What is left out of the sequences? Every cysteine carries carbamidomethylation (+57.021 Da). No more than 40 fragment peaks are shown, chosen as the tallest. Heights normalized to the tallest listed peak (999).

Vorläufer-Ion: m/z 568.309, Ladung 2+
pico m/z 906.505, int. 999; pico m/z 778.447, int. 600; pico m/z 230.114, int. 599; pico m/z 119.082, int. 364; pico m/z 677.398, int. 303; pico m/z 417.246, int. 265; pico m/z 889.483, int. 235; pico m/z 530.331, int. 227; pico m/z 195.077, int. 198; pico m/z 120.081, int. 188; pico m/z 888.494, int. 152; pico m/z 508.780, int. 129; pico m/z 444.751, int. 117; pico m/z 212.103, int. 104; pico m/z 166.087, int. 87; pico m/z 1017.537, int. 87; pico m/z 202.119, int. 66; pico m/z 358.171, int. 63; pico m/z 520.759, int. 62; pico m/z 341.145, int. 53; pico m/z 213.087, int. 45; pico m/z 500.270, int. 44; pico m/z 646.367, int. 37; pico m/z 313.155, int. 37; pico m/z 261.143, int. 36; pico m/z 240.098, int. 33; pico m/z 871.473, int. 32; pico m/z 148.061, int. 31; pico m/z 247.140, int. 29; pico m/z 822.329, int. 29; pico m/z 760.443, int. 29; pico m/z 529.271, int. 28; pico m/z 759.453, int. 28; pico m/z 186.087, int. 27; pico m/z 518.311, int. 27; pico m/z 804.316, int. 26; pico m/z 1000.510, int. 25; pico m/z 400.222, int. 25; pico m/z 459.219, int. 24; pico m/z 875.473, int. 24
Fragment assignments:
148.06: y1
261.14: y2
417.25: y3
530.33: y4
677.40: y5
778.45: y6
906.51: y7
230.11: b2
358.17: b3
459.22: b4
875.47: b7
400.22: y3-NH3
760.44: y6-H2O
888.49: y7-H2O
889.48: y7-NH3
444.75: y7-H2O++
1017.54: y8-NH3
508.78: y8-H2O++
212.10: b2-H2O
213.09: b2-NH3
341.15: b3-NH3
202.12: a2
518.31: int(TFIR)
120.08: F immonium
Peptide call: TQQTFIRLE (99%)
Intensity explained: 80% | Bonds covered: 7 of 8 | Order not fixed by the main ion series: T1-Q2

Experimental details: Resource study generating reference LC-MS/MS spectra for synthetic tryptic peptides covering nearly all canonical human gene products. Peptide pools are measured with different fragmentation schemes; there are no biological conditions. Note that fragmentation was by HCD. No biological sample was used; the peptides were synthesised.